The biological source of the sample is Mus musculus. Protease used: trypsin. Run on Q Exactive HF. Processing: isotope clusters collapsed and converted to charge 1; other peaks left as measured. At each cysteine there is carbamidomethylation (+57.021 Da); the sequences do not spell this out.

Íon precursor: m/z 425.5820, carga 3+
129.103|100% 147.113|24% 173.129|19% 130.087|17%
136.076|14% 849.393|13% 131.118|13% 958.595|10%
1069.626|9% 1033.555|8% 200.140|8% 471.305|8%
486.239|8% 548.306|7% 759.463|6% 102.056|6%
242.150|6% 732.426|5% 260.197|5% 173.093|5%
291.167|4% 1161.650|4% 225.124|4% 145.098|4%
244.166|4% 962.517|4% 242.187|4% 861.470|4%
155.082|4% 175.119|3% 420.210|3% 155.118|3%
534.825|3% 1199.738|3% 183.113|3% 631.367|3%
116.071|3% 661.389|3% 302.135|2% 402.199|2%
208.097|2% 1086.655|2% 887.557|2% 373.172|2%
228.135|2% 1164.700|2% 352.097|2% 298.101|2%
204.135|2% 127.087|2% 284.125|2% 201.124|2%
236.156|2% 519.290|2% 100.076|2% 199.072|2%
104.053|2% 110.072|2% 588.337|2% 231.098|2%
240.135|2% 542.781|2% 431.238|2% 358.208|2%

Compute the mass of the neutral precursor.
Using (m/z − 1.00728) × 3, the mass is 1273.724 Da.

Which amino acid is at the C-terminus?
K, lysine.

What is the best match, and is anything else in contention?
LKATEAIKESGK
Conf.: 0.99

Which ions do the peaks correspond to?
147.113 y1 | 204.135 y2 | 291.167 y3 | 420.210 y4 | 548.306 y5 | 661.389 y6 | 732.426 y7 | 861.470 y8 | 431.238 y8++ | 962.517 y9 | 1033.555 y10 | 1161.650 y11 | 242.187 b2 | 129.103 y1-H2O | 130.087 y1-NH3 | 402.199 y4-H2O | 284.125 internal ATE-H2O | 302.135 internal ATE | 373.172 internal ATEA | 102.056 E immonium

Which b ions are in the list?
b2.

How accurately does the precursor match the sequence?
The error is 0.0 ppm, given a calculated m/z of 425.5820.

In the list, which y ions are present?
y1, y2, y3, y4, y5, y6, y7, y8, y9, y10 and y11.

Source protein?
Treacle protein (Tcof1, O08784), residues 1172 to 1183.